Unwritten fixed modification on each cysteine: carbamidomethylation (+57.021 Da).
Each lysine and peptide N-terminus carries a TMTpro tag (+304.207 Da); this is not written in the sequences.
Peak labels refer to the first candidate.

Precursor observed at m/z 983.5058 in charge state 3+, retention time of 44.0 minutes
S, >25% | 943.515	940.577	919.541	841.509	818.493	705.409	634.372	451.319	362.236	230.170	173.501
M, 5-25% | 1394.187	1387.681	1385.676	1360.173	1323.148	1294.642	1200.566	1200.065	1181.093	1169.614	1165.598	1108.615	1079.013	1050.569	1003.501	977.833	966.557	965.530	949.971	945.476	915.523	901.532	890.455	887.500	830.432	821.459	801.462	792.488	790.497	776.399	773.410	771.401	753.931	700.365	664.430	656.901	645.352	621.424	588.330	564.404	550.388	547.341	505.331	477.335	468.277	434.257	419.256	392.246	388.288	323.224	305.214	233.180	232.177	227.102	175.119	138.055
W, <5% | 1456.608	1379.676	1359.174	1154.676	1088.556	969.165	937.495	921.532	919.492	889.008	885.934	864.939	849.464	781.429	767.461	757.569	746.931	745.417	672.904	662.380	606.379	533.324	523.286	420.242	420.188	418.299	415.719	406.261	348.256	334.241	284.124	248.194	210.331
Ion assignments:
* 284.124 = int. PEG
* 305.214 = cleaved tag
* 334.241 = a1
* 362.236 = b1
* 451.319 = y1
* 550.388 = y2
* 588.330 = b3
* 645.352 = b4
* 664.430 = y3
* 745.417 = a5
* 773.410 = b5
* 776.399 = y10++
* 792.488 = y4
* 830.432 = b6
* 890.455 = y12++
* 915.523 = a7
* 921.532 = y5
* 943.515 = b7
* 949.971 = b15++
* 977.833 = precursor-NH3+++
* 1003.501 = y14++
* 1050.569 = y6
* 1079.013 = b17++
* 1088.556 = y16++
* 1165.598 = y7
* 1169.614 = b9
* 1181.093 = y18++
* 1200.065 = b19++
* 1200.566 = b19++ isotope
* 1294.642 = y8
Peptide call: GPEGQGLPEVETREDEEQNVK (99%)
PTMs: only the fixed ones
Precursor mass error: -2.2 ppm
Intensity explained: 31%
Bond coverage: 16 of 20
Protein: Coiled-coil domain-containing protein 93 (Ccdc93, Q5BJT7)
Protein positions: 6-26
Protein's organism: Rattus norvegicus
Stretches of unproven order: P2-E3, P8-E9, V10-E11, T12-R13

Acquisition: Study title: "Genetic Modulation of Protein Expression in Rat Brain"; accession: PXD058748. The sample is from Rattus norvegicus. Sample conditions: material: whole brain. The digesting enzyme was trypsin. MS2 spectra: HCD, acquired on Orbitrap Fusion.